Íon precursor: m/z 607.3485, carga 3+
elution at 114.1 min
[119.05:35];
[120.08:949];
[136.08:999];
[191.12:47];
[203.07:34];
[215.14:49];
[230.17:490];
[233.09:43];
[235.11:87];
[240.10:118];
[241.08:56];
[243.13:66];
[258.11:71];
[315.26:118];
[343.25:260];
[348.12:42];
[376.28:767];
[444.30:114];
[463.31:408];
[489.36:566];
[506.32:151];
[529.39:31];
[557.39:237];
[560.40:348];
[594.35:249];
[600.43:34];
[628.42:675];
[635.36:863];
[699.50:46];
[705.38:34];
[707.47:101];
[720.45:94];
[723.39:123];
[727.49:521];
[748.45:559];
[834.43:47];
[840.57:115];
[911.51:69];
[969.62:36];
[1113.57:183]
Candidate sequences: {"[+229.1629]-IYEIYSDFALK[+229.1629]": "high, 99%"}
PTMs: a TMT 6/10/11-plex tag on the N-terminus and a TMT 6/10/11-plex tag on K11; Calculated mass: 1819.0173 Da; Error: +3.5 ppm; Explained intensity: 68%; Cleavages seen: 9 of 10; Protein match: Trafficking protein particle complex subunit 4 (TRAPPC4, Q9Y296); Neutral mass: 1819.024 Da; Order taken from the database: S6-D7
Ion assignments:
120.08,imm. F
136.08,imm. Y
203.07,internal SD
215.14,internal EI-CO
230.17,whole tag
243.13,internal EI
315.26,a1
343.25,b1
376.28,y1
489.36,y2
506.32,b2
560.40,y3
635.36,b3
707.47,y4
720.45,a4
748.45,b4
911.51,b5
1113.57,b7

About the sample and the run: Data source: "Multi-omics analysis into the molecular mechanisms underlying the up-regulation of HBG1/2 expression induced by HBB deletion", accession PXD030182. The biological source of the sample is Homo sapiens. The study asks how homozygous knockout of HBB in the human erythroid progenitor cell line HUDEP2 leads to up-regulation of HBG1/2 (fetal globin). Wild-type and HBB-knockout cells (three biological replicates each) were compared by ATAC-seq, RNA-seq, TMT-labelled proteomics and TiO2-enriched phosphoproteomics. Recorded for this sample: strain: HUDEP2; material: cells; mixed conditions: wild type and HBB knockout. The protein sample was treated with trypsin for digestion. Fragmentation by HCD; spectra measured on LTQ Orbitrap.